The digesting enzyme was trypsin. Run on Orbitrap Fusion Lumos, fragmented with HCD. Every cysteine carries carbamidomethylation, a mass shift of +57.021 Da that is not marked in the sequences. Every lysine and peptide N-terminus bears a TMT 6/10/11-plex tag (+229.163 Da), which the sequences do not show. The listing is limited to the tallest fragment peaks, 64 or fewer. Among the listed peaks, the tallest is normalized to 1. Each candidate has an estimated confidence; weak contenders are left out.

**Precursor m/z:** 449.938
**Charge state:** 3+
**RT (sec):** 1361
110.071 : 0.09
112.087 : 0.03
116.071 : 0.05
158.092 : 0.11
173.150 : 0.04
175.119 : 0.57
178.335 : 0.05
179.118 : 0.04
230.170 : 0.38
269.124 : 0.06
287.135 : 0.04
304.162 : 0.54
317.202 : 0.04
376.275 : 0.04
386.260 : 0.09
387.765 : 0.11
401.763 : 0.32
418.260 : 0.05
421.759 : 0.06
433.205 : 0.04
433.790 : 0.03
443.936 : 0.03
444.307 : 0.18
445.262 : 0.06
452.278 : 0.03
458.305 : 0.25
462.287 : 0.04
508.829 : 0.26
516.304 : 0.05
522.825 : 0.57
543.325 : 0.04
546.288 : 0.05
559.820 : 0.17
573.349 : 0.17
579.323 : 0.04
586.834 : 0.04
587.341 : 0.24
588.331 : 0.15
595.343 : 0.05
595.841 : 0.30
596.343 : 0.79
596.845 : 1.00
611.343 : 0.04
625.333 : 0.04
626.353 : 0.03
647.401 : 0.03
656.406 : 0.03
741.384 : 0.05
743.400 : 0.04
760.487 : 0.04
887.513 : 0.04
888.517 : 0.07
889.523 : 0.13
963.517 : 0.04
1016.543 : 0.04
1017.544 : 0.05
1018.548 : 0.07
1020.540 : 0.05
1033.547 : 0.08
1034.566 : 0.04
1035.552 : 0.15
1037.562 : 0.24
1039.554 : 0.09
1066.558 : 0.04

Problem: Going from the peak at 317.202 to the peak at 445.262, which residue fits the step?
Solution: Taking the difference yields 128.060, in agreement with glutamine (Q), residue mass 128.059.

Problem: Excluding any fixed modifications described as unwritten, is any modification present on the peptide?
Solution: No, none to report.

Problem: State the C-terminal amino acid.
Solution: Arginine (R)

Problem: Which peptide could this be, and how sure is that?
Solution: SQKLEER
Confidence in the match: firm

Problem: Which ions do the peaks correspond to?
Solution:
y1	175.119
b5(2+)	522.825
y2	304.162
intact tag	230.170
b3(2+)	401.763
b4(2+)	458.305
b6(2+)	587.341
y1-17	158.092
b2	445.262
y4	546.288
y6(2+)	516.304
b1	317.202
y2-17	287.135
y3	433.205
immonium R-17	112.087
y5(2+)	452.278
p-18(3+)	443.936